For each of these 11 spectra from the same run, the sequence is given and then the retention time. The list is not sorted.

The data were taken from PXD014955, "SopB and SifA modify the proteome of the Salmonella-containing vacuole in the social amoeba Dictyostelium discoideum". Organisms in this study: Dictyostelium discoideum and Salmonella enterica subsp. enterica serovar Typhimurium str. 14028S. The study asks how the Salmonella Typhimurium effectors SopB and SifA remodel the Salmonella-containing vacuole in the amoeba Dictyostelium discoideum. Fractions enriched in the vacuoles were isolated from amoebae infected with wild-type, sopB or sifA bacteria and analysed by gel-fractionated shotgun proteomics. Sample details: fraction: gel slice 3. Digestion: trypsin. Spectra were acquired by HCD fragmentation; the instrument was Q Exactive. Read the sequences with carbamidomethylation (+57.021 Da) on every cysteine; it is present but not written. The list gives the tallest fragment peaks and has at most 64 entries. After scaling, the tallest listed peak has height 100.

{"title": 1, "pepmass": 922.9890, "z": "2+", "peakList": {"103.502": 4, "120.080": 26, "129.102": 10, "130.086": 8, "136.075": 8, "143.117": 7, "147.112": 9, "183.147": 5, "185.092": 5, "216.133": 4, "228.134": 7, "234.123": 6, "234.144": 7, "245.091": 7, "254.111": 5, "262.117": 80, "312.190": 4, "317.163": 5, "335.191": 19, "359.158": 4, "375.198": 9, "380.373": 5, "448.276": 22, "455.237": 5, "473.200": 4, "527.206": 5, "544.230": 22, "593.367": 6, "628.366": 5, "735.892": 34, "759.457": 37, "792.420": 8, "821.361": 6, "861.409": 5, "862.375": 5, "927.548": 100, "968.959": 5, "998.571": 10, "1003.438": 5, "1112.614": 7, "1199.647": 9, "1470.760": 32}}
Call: FNLPSSSNAPAPTIITSK (99%)
Fragment annotation: 147.112 is y1 +K; 234.144 is y2 +S; 335.191 is y3 +T; 448.276 is y4 +I; 759.457 is y7 +PTI; 927.548 is y9 +PA; 998.571 is y10 +A; 1112.614 is y11 +N; 1199.647 is y12 +S; 1470.760 is y15 +PSS; 735.892 is y15²⁺; 262.117 is b2 +FN; 375.198 is b3 +L; 129.102 is y1-H2O; 130.086 is y1-NH3; 216.133 is y2-H2O; 245.091 is b2-NH3; 234.123 is a2; 185.092 is int(PS); 228.134 is int(NL); 312.190 is int(PTI); 473.200 is int(PSSSN); 544.230 is int(PSSSNA); 593.367 is int(PAPTII); 120.080 is imm(F)
Elution time: 15.3 minutes

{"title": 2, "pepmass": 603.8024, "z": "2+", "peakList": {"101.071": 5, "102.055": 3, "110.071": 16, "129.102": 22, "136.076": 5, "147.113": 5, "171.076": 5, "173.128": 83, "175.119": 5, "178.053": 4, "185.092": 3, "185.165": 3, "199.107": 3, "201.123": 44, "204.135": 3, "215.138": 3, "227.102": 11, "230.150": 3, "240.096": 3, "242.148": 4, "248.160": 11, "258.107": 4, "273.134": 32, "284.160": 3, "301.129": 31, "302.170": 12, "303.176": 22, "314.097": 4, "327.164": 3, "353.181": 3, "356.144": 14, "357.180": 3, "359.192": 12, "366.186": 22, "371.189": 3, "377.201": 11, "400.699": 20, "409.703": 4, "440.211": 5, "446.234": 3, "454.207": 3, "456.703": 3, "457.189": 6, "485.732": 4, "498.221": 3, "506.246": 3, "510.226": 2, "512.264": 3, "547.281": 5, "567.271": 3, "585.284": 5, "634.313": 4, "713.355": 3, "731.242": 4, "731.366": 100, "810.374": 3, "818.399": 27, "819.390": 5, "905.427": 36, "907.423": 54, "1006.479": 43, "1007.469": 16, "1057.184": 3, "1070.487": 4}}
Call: SLTSSPSTSSPR (99%)
Fragment annotation: 175.119 is y1 +R; 446.234 is y4 +SSP; 547.281 is y5 +T; 634.313 is y6 +S; 731.366 is y7 +P; 366.186 is y7²⁺; 818.399 is y8 +S; 409.703 is y8²⁺; 905.427 is y9 +S; 1006.479 is y10 +T; 201.123 is b2 +SL; 302.170 is b3 +T; 713.355 is y7-H2O; 357.180 is y7-H2O²⁺; 400.699 is y8-H2O²⁺; 284.160 is b3-H2O; 371.189 is b4-H2O; 173.128 is a2; 185.092 is int(SP); 215.138 is int(LT)
Elution time: 5.8 minutes

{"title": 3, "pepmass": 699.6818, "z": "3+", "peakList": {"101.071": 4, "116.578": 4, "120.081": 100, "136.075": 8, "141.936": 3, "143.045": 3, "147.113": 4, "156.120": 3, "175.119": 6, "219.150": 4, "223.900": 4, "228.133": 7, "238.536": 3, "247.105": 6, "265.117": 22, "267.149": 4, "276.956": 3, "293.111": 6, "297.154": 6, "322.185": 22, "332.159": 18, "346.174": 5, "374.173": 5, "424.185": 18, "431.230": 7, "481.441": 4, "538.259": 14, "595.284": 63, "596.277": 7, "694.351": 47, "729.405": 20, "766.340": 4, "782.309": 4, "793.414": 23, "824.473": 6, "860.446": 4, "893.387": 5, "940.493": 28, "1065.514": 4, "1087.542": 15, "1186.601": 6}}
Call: EYVSTPYAVFFVVGSEFR (99%)
Fragment annotation: 175.119 is y1 +R; 322.185 is y2 +F; 538.259 is y4 +SE; 595.284 is y5 +G; 694.351 is y6 +V; 793.414 is y7 +V; 940.493 is y8 +F; 1087.542 is y9 +F; 1186.601 is y10 +V; 293.111 is b2 +EY; 374.173 is b3-H2O; 893.387 is b8-H2O; 265.117 is a2; 332.159 is int(PYA); 120.081 is imm(F); 136.075 is imm(Y)
Elution time: 25.0 minutes

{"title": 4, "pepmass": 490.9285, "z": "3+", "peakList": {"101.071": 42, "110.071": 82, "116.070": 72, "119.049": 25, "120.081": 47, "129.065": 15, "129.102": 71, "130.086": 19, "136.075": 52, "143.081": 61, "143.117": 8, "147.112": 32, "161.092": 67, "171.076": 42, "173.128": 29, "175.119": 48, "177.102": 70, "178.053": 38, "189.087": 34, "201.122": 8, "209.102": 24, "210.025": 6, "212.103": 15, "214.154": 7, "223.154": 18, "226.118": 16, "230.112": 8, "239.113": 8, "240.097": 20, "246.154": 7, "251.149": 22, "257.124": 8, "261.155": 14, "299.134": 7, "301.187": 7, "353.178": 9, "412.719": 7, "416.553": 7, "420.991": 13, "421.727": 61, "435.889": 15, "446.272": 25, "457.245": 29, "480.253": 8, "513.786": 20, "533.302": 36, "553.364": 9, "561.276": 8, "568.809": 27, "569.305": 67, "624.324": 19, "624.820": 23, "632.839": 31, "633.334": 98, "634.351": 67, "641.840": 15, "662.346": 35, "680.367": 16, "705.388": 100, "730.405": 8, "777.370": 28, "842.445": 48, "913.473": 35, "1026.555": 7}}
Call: STQQLAHATSSLAR (99%)
Fragment annotation: 175.119 is y1 +R; 246.154 is y2 +A; 446.272 is y4 +SL; 533.302 is y5 +S; 634.351 is y6 +T; 705.388 is y7 +A; 842.445 is y8 +H; 421.727 is y8²⁺; 913.473 is y9 +A; 457.245 is y9²⁺; 1026.555 is y10 +L; 513.786 is y10²⁺; 641.840 is y12²⁺ +QQ; 189.087 is b2 +ST; 412.719 is y8-H2O²⁺; 568.809 is y11-H2O²⁺; 569.305 is y11-NH3²⁺; 632.839 is y12-H2O²⁺; 633.334 is y12-NH3²⁺; 171.076 is b2-H2O; 299.134 is b3-H2O; 161.092 is a2; 173.128 is int(SL-CO); 201.122 is int(SL); 209.102 is int(AH); 212.103 is int(TQ-H2O); 230.112 is int(TQ); 257.124 is int(QQ); 101.071 is imm(Q); 110.071 is imm(H)
Elution time: 7.2 minutes

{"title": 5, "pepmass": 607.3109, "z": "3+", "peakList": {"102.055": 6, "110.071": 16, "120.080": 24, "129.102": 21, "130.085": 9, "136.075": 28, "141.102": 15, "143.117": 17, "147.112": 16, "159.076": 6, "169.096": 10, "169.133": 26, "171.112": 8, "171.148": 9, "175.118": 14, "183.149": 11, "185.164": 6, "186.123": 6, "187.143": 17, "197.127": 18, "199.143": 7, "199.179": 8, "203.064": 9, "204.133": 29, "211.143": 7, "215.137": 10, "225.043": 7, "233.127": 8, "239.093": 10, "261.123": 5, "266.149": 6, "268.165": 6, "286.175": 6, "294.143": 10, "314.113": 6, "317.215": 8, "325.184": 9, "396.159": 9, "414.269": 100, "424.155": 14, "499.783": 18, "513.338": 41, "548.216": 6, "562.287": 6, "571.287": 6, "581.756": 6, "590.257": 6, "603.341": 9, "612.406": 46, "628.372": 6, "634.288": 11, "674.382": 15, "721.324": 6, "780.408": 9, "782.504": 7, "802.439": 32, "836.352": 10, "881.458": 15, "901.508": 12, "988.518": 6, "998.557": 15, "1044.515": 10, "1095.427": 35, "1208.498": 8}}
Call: DGNHPLSDSDGLVVPLGK (99%)
Fragment annotation: 147.112 is y1 +K; 204.133 is y2 +G; 317.215 is y3 +L; 414.269 is y4 +P; 513.338 is y5 +V; 612.406 is y6 +V; 782.504 is y8 +GL; 424.155 is b4; 634.288 is b6 +PL; 721.324 is b7 +S; 836.352 is b8 +D; 1095.427 is b11 +SDG; 548.216 is b11²⁺; 1208.498 is b12 +L; 129.102 is y1-H2O; 130.085 is y1-NH3; 186.123 is y2-H2O; 396.159 is a4; 143.117 is int(GL-CO); 169.133 is int(VP-CO); 171.112 is int(GL); 171.148 is int(VV-CO); 183.149 is int(PL-CO); 197.127 is int(VP); 199.143 is int(VV); 203.064 is int(SD); 211.143 is int(PL); 268.165 is int(PLG); 110.071 is imm(H)
Elution time: 14.4 minutes

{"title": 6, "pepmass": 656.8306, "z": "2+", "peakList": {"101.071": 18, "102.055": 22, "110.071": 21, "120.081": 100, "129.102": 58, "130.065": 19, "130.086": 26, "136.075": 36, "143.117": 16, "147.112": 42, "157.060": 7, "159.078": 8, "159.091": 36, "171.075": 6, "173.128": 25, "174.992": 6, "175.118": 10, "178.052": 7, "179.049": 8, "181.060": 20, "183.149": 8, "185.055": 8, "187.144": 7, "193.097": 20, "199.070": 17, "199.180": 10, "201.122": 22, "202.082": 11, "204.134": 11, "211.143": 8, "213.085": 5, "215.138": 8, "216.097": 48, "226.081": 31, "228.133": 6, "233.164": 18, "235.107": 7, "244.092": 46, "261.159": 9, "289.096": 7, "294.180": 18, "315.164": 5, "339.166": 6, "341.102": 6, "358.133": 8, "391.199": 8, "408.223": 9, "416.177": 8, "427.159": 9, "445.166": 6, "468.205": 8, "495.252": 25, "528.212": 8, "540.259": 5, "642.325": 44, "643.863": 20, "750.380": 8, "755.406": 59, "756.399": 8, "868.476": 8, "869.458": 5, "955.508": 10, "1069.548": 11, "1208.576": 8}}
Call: NENSILFSNFK (99%)
Fragment annotation: 147.112 is y1 +K; 294.180 is y2 +F; 408.223 is y3 +N; 495.252 is y4 +S; 642.325 is y5 +F; 755.406 is y6 +L; 868.476 is y7 +I; 955.508 is y8 +S; 1069.548 is y9 +N; 244.092 is b2 +NE; 358.133 is b3 +N; 445.166 is b4 +S; 129.102 is y1-H2O; 130.086 is y1-NH3; 391.199 is y3-NH3; 226.081 is b2-H2O; 427.159 is b4-H2O; 216.097 is a2; 173.128 is int(SI-CO); 201.122 is int(SI); 202.082 is int(NS); 233.164 is int(LF-CO); 235.107 is int(FS); 261.159 is int(LF); 315.164 is int(NSI); 102.055 is imm(E); 120.081 is imm(F)
Elution time: 15.2 minutes

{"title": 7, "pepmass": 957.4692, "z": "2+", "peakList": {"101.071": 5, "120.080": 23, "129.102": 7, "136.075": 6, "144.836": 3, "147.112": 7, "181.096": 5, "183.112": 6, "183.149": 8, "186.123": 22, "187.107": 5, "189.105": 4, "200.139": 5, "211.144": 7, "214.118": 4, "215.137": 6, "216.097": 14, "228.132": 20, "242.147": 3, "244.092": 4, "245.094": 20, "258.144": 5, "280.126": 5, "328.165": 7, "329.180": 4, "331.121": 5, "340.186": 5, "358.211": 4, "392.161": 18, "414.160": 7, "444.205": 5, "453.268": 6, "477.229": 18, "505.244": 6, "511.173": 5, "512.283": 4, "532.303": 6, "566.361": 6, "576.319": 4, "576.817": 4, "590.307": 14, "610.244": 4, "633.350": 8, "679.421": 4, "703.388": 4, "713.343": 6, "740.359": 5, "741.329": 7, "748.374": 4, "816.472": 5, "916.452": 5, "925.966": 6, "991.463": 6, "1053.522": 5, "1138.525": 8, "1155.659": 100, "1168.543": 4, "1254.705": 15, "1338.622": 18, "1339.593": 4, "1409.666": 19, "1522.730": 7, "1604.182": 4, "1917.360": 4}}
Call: M(+15.99)PFLASLFNEDTGSLQK (99%)
Fragment annotation: 147.112 is y1 +K; 532.303 is y5; 633.350 is y6 +T; 748.374 is y7 +D; 991.463 is y9 +NE; 1138.525 is y10 +F; 1338.622 is y12 +SL; 1409.666 is y13 +A; 245.094 is b2 +M(+15.99)P; 392.161 is b3 +F; 505.244 is b4 +L; 129.102 is y1-H2O; 258.144 is y2-NH3; 181.096 is b2-CH4SO; 328.165 is b3-CH4SO; 512.283 is b5-CH4SO; 329.180 is int(SLQ); 358.211 is int(PFL); 101.071 is imm(Q); 120.080 is imm(F)
Elution time: 20.0 minutes

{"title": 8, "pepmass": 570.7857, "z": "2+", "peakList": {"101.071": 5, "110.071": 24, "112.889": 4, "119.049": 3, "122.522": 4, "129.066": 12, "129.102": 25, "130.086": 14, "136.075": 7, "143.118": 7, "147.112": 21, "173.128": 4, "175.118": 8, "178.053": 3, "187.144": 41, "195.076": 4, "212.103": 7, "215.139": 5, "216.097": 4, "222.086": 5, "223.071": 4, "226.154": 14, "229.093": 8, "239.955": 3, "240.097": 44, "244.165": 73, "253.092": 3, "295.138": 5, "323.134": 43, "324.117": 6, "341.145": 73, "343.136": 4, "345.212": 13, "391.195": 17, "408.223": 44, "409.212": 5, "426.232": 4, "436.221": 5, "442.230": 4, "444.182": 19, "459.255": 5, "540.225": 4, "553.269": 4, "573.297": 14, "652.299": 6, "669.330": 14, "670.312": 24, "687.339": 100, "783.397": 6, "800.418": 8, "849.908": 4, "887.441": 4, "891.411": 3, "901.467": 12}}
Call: (-17.03)-QQTINNNTPK (99%)
Fragment annotation: 147.112 is y1 +K; 244.165 is y2 +P; 345.212 is y3 +T; 459.255 is y4 +N; 573.297 is y5 +N; 687.339 is y6 +N; 800.418 is y7 +I; 901.467 is y8 +T; 240.097 is b2 +(-17.03)-QQ; 341.145 is b3 +T; 129.102 is y1-H2O; 130.086 is y1-NH3; 226.154 is y2-H2O; 442.230 is y4-NH3; 669.330 is y6-H2O; 670.312 is y6-NH3; 783.397 is y7-NH3; 222.086 is b2-H2O; 223.071 is b2-NH3; 323.134 is b3-H2O; 324.117 is b3-NH3; 436.221 is b4-H2O; 212.103 is a2; 187.144 is int(TI-CO); 215.139 is int(TI); 216.097 is int(NT); 229.093 is int(NN); 343.136 is int(NNN); 444.182 is int(NNNT); 101.071 is imm(Q)
Elution time: 6.5 minutes

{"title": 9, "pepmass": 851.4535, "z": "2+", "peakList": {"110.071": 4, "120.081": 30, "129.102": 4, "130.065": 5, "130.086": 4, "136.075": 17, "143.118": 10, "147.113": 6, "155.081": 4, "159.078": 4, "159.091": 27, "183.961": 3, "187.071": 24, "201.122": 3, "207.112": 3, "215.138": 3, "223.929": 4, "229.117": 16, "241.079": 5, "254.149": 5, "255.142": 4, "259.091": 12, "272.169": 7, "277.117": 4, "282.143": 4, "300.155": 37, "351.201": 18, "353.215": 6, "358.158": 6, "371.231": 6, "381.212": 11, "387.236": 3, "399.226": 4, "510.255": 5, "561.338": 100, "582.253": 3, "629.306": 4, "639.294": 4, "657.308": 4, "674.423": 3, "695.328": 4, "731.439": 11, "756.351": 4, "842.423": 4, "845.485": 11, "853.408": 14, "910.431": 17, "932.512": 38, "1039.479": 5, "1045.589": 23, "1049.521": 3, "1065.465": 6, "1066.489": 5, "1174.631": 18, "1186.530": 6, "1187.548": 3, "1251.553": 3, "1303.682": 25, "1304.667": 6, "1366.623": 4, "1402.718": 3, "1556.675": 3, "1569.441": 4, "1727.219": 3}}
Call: EGLVEEISNGLPLGFK (99%)
Fragment annotation: 147.113 is y1 +K; 351.201 is y3 +GF; 561.338 is y5 +PL; 674.423 is y6 +L; 731.439 is y7 +G; 845.485 is y8 +N; 932.512 is y9 +S; 1045.589 is y10 +I; 1174.631 is y11 +E; 1303.682 is y12 +E; 187.071 is b2 +EG; 300.155 is b3 +L; 399.226 is b4 +V; 657.308 is b6 +EE; 129.102 is y1-H2O; 130.086 is y1-NH3; 282.143 is b3-H2O; 381.212 is b4-H2O; 510.255 is b5-H2O; 639.294 is b6-H2O; 159.078 is a2; 371.231 is a4; 201.122 is int(IS); 229.117 is int(VE); 241.079 is int(EE-H2O); 259.091 is int(EE); 358.158 is int(VEE); 120.081 is imm(F)
Elution time: 21.7 minutes

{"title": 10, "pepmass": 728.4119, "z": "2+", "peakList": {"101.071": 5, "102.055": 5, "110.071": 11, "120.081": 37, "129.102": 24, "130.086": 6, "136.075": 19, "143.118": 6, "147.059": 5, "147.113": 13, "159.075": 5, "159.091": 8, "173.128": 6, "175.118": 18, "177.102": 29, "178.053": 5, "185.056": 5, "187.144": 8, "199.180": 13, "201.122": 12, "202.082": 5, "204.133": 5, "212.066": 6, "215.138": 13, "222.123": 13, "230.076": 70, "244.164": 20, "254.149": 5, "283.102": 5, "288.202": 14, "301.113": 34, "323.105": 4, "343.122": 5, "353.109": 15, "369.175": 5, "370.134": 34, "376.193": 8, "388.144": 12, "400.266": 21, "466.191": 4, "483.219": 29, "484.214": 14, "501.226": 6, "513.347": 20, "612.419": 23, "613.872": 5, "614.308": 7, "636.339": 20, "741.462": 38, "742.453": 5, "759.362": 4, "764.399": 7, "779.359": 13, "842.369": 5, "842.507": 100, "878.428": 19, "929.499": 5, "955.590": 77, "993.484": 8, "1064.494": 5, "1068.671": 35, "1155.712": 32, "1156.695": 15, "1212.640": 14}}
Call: DNASLLTEVIRPK (99%)
Fragment annotation: 147.113 is y1 +K; 244.164 is y2 +P; 400.266 is y3 +R; 513.347 is y4 +I; 612.419 is y5 +V; 741.462 is y6 +E; 842.507 is y7 +T; 955.590 is y8 +L; 1068.671 is y9 +L; 1155.712 is y10 +S; 613.872 is y11²⁺ +A; 230.076 is b2 +DN; 301.113 is b3 +A; 388.144 is b4 +S; 501.226 is b5 +L; 614.308 is b6 +L; 1212.640 is b11; 129.102 is y1-H2O; 130.086 is y1-NH3; 212.066 is b2-H2O; 283.102 is b3-H2O; 370.134 is b4-H2O; 483.219 is b5-H2O; 202.082 is a2; 159.075 is int(AS); 173.128 is int(SL-CO); 187.144 is int(LT-CO); 201.122 is int(SL); 215.138 is int(LT); 102.055 is imm(E)
Elution time: 14.9 minutes

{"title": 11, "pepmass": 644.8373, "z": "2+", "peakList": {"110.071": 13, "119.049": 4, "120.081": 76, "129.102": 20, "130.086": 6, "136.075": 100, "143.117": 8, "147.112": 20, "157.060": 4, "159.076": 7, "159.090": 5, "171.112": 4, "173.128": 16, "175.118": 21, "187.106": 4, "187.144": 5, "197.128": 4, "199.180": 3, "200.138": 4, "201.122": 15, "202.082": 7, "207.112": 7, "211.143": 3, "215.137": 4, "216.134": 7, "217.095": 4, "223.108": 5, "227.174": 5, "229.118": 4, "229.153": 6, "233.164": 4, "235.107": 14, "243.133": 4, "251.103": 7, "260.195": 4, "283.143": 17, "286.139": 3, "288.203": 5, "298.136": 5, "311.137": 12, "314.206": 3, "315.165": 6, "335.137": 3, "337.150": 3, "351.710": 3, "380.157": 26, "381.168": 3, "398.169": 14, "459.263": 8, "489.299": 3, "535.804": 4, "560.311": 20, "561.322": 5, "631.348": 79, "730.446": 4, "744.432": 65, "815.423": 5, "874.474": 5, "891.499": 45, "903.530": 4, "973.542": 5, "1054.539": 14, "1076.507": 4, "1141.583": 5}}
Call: FSYFLATGNLR (99%)
Fragment annotation: 175.118 is y1 +R; 288.203 is y2 +L; 459.263 is y4 +GN; 560.311 is y5 +T; 631.348 is y6 +A; 744.432 is y7 +L; 891.499 is y8 +F; 1141.583 is y10 +SY; 235.107 is b2 +FS; 398.169 is b3 +Y; 874.474 is y8-NH3; 217.095 is b2-H2O; 380.157 is b3-H2O; 207.112 is a2; 159.076 is int(TG); 223.108 is int(SY-CO); 251.103 is int(SY); 283.143 is int(YF-CO); 311.137 is int(YF); 120.081 is imm(F); 136.075 is imm(Y)
Elution time: 16.6 minutes